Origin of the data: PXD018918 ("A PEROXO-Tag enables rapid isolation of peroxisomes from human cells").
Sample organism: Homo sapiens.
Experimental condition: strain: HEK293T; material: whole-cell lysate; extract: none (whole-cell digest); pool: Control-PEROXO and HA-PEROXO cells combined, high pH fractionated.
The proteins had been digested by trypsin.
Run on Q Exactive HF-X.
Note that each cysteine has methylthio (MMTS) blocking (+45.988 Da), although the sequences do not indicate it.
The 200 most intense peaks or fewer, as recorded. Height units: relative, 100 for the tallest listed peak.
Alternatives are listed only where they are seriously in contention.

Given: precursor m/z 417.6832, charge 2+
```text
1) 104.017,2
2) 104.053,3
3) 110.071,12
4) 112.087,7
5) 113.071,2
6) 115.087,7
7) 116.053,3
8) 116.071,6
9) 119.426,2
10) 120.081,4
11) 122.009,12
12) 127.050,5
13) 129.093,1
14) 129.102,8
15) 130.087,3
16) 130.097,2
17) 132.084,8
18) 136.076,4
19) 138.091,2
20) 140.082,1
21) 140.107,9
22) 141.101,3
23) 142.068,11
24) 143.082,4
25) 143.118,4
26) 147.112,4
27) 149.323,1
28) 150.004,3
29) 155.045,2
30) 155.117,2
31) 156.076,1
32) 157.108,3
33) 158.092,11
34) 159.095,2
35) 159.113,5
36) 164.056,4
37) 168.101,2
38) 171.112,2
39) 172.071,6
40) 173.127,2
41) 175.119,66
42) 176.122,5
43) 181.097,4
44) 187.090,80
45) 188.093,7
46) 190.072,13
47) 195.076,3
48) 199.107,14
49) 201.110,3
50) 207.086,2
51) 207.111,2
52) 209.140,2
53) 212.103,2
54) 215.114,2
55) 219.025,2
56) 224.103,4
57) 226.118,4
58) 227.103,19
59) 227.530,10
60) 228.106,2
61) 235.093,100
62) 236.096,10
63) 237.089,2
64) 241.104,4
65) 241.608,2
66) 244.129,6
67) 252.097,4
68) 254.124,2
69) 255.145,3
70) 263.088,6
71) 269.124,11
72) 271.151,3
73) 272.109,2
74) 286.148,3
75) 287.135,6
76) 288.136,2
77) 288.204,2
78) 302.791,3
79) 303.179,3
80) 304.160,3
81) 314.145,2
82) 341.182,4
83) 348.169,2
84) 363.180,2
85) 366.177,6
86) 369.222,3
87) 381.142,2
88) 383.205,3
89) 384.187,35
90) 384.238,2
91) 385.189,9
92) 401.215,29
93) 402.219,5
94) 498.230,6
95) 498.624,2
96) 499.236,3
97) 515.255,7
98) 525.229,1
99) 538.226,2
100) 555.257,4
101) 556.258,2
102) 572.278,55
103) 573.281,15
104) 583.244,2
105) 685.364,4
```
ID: CLGNPER (99%)
Modified residues: only the fixed ones
Backbone bonds with an ion: 6 of 6
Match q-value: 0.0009
Source protein: V-type proton ATPase catalytic subunit A (ATP6V1A, P38606)
Organism: Homo sapiens
Measured neutral mass: 833.352 Da
Fragment annotation: 175.119 [y1], 304.160 [y2], 401.215 [y3], 515.255 [y4], 572.278 [y5], 685.364 [y6], 263.088 [b2], 157.108 [y1-18], 158.092 [y1-17], 286.148 [y2-18], 287.135 [y2-17], 383.205 [y3-18], 384.187 [y3-17], 498.230 [y4-17], 555.257 [y5-17], 122.009 [a1], 235.093 [a2], 143.118 [internal LG-28], 171.112 [internal LG], 172.071 [internal GN], 199.107 [internal PE-28], 212.103 [internal NP], 227.103 [internal PE], 269.124 [internal GNP], 112.087 [imm R-17], 159.095 [y1-17 M+1], 176.122 [y1 M+1], 228.106 [internal PE M+1], 236.096 [a2 M+1], 288.136 [y2-17 M+1], 385.189 [y3-17 M+1], 402.219 [y3 M+1], 499.236 [y4-17 M+1], 556.258 [y5-17 M+1], 573.281 [y5 M+1]